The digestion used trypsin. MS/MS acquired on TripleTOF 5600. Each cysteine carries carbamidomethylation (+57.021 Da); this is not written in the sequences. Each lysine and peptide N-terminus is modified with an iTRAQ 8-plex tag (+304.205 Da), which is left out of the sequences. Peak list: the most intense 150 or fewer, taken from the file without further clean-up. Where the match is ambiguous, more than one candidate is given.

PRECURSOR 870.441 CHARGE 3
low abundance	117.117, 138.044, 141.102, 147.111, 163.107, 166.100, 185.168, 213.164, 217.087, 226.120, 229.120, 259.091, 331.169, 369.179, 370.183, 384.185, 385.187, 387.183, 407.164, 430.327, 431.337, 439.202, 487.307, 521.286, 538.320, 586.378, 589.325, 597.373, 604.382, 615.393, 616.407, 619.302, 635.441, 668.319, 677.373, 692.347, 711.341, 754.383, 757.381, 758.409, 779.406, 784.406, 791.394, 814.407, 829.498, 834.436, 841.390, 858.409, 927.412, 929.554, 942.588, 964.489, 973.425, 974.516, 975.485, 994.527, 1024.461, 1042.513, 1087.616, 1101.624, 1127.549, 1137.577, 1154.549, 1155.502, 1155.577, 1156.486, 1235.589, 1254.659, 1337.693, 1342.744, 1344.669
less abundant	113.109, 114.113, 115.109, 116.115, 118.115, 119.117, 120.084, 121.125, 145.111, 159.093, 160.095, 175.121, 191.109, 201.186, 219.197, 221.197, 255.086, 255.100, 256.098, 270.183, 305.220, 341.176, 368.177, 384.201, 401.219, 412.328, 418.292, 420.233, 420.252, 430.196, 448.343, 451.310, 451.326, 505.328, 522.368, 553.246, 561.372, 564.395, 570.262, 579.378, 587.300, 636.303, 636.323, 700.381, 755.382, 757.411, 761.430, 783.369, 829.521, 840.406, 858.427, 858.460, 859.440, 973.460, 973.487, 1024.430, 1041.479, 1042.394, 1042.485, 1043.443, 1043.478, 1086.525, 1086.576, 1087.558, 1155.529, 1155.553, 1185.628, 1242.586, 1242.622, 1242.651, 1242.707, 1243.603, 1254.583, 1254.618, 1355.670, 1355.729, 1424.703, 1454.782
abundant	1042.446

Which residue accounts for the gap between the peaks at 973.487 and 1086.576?
The gap comes to 113.089. The residue that fits is leucine or isoleucine (L/I), residue mass 113.084.

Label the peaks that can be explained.
y1 +R: 175.121
y3 +PE: 401.219
y4 +W: 587.300
y5 +I: 700.381
y6 +G: 757.411
y7 +T: 858.460
y8 +D: 973.487
y9 +I: 1086.576
y10 +V: 1185.628
y11 +G: 1242.651
y12 +I: 1355.729
y13 +V: 1454.782
b1 +D: 420.233
b2 +T: 521.286
b3 +D: 636.323
b4 +F: 783.369
b5 +G: 840.406
b7 +SD: 1042.446
b8 +L: 1155.553
b9 +V: 1254.618
b11 +IG: 1424.703
y3-NH3: 384.185
y4-NH3: 570.262
b7-H2O: 1024.461
a8: 1127.549
internal VIG: 270.183
imm W: 159.093
reporter: 113.109
reporter: 114.113
reporter: 115.109
reporter: 116.115
reporter: 117.117
reporter: 118.115
reporter: 119.117
y6 M+1: 758.409
b7 M+1: 1043.443

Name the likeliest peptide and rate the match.
DTDFGSDLVIGVIDTGIWPER (confident)

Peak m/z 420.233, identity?
At m/z 420.233 the ion is b1, which denotes the first residue (D), charge 1+.